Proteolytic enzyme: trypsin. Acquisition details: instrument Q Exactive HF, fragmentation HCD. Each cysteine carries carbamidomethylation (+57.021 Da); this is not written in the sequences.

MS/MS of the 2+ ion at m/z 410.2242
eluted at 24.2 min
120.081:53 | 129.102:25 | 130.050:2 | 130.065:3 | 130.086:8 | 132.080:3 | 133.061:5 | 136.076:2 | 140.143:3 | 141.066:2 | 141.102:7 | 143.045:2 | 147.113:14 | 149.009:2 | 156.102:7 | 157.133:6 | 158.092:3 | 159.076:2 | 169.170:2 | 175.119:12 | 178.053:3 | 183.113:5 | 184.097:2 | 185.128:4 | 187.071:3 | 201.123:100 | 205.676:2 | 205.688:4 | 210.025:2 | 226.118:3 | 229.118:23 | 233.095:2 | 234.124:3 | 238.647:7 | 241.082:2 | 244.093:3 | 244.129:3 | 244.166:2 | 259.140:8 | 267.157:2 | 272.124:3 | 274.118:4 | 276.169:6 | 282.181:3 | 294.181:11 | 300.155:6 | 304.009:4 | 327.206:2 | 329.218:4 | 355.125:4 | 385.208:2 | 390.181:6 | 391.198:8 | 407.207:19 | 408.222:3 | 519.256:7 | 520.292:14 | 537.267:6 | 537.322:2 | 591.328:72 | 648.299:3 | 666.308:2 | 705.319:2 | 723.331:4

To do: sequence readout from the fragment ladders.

The precursor has m/z 410.2242 and charge 2+, which gives a neutral mass of 818.434 Da.

y series from the C-terminal end, starting value H2O + H+ (19.018):
y1 175.119: +156.101 = R
y2 276.169: +101.050 = T
y3 407.207: +131.038 = M
y4 520.292: +113.085 = L/I
y5 591.328: +71.036 = A
Mass difference, last y ion to MH+: 228.11 = a gap consistent with D + L/I, or E + V, or M + P

With a proton (1.007) as the starting point, the b ladder from the N-terminus reads:
b2 229.118: +228.111 = a gap consistent with D + L/I, or E + V, or M + P
b3 300.155: +71.037 = A

That gives (228.111 Da)ALMTR; these steps do not settle the rest. Any L could be I.

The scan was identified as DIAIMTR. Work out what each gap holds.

Gap 228.111 -> DI (228.111)
Its calculated mass is 818.432 Da, and the precursor gives 818.434.

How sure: 98%
Fragment matches:
201.12 → a2
591.33 → y5
229.12 → b2
407.21 → y3
520.29 → y4
175.12 → y1
259.14 → y2-NH3
390.18 → y3-NH3
300.16 → b3
157.13 → internal-IA-CO
276.17 → y2
185.13 → internal-IA
158.09 → y1-NH3
233.10 → internal-MT
Looks chimeric with: FKDLGEENFK (3+), giving y1 147.11, y2 294.18, b3 391.20, y3 408.22, y4 537.27, y5 666.31, y6 723.33